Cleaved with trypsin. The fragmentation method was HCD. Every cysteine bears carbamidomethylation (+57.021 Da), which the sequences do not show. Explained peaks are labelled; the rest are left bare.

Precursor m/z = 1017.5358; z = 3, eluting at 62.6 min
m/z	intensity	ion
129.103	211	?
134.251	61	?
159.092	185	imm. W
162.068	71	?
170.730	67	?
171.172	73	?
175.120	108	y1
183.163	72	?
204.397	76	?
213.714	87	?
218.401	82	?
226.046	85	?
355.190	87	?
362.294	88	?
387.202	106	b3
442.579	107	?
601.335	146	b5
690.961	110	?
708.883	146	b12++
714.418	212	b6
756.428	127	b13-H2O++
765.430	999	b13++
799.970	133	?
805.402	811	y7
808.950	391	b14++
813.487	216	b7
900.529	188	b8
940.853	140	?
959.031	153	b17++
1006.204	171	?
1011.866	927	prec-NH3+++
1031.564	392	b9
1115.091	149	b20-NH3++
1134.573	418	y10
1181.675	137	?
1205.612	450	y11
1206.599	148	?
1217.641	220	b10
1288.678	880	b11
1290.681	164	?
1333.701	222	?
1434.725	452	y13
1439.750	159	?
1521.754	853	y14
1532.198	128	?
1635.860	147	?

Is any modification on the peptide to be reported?
Nope.

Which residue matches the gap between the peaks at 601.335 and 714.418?
Delta = 113.083; match: leucine or isoleucine (L/I) (residue mass 113.084).

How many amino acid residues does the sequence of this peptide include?
27 residues long.

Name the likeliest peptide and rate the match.
TERTIIVSMWAKISTQADTIGTETLER
P(correct): 99%